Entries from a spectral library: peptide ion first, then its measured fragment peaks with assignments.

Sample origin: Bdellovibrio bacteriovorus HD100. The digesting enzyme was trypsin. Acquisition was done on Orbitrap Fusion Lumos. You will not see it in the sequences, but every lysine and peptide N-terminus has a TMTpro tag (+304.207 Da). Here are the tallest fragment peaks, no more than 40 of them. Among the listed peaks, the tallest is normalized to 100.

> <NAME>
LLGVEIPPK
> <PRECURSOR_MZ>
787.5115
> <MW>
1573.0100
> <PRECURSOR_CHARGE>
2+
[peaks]
645.425 100 (y3)
226.822 84
816.513 58 (b5)
451.319 42 (y1)
929.600 31 (b6)
418.298 28 (b1)
548.373 22 (y2)
687.472 20 (b4)
688.404 18
531.382 17 (b2)
339.164 15
522.355 13
588.404 13 (b3)
305.215 12 (tag ion)
323.225 11
390.304 11 (a1)
635.403 10
674.378 9
230.170 9
438.234 9
758.507 8 (y4)
404.283 8
800.443 8
687.398 7
311.171 7
491.306 6
1418.883 5
805.512 5
226.808 5
745.471 5
1469.989 5
490.308 4
566.986 4
659.481 4 (a4)
426.237 4
752.406 4
743.411 4
989.155 4
233.181 4
388.286 4
Estimated probability: 99%

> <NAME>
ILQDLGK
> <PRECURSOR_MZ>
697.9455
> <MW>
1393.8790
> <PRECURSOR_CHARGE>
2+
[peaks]
451.319 100 (y1)
1239.764 81
418.298 81 (b1)
1233.748 77
774.466 71 (b4)
705.371 53
621.424 53 (y3)
564.402 52
977.592 49 (y6)
508.341 45 (y2)
305.214 43 (tag ion)
226.824 38
491.314 37 (y2-17)
606.304 37
323.224 36
390.303 36 (a1)
531.382 34 (b2)
736.449 34 (y4)
1235.749 33
818.454 31
806.473 30
887.550 30 (b5)
230.170 29
548.370 28
864.514 26 (y5)
659.438 21 (b3)
787.501 20
735.436 19
388.287 17
239.094 14
233.179 13
225.042 12
294.686 12
944.571 11 (b6)
689.430 11 (precursor-17^2+)
403.739 11
1165.723 11
620.409 10
637.381 10
392.246 10
Estimated probability: 99%

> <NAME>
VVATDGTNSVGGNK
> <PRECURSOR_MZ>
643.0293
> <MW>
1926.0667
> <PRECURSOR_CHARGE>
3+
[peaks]
679.406 100 (y4)
574.389 49 (b3)
503.351 37 (b2)
790.463 30 (b5)
404.283 28 (b1)
675.437 23 (b4)
622.385 22 (y3)
847.485 21 (b6)
451.320 21 (y1)
948.533 14 (b7)
565.363 14 (y2)
566.302 13
388.289 13
575.307 12
778.473 12 (y5)
305.215 11 (tag ion)
662.380 10 (y4-17)
557.795 9
557.296 8
1131.597 8 (b9-18)
930.521 8 (b7-18)
202.082 7 (int NS)
451.767 7
329.217 6
376.288 6 (a1)
424.247 5
465.765 5
474.771 5
386.729 5
865.505 5 (y6)
226.829 5
342.141 4
287.699 4
230.170 4
274.103 4 (int TDG)
285.120 4
657.424 4 (b4-18)
256.129 4
442.760 4
226.814 4
Estimated probability: 99%